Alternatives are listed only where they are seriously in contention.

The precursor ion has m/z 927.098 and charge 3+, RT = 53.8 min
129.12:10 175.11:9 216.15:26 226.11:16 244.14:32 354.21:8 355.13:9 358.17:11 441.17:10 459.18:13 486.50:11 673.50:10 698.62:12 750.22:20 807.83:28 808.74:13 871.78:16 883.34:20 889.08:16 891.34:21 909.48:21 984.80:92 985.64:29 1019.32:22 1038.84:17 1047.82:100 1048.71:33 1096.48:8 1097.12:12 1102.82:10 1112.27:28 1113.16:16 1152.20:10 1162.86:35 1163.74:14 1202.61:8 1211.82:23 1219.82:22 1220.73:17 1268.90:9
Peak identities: 673.50 y5 | 486.50 y8++ +GLK | 750.22 y13++ | 807.83 y14++ +D | 984.80 y17++ +PQE | 1096.48 y19++ +GS(ph) | 1211.82 y21++ +TE | 1268.90 y22++ +N | 244.14 b2 +NE | 358.17 b3 +N | 459.18 b4 +T | 909.48 b8 | 129.12 y1-H2O | 1047.82 y19-H3PO4++ | 1112.27 y20-H3PO4++ | 1152.20 y20-H2O++ | 1162.86 y21-H3PO4++ | 1202.61 y21-H2O++ | 1219.82 y22-H3PO4++ | 226.11 b2-H2O | 441.17 b4-H2O | 891.34 b8-H2O | 216.15 a2 | 1019.32 b9-H2O or y18-H3PO4++
Peptide candidates:
* NENTEGS(ph)PQEDGVELEGLKQRLEK [highly likely, 90%]
Formula: C111H184N33O48P
Share of listed intensity explained: 70%
Bonds covered: 10 of 23
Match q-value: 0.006
Protein's organism: Homo sapiens
Neutral mass: 2778.272 Da

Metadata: Source organism: Homo sapiens. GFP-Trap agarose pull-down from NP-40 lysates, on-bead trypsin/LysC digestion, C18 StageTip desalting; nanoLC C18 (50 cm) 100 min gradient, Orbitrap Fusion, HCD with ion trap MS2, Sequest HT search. Recorded for this sample: strain: HEK293T; material: cells; extract: GFP-Trap immunoprecipitate, on-bead tryptic digest. Digestion protease: trypsin. Spectra were acquired by HCD fragmentation; the instrument was Orbitrap Fusion. Fragments were measured at unit resolution, so match them within 0.5 m/z.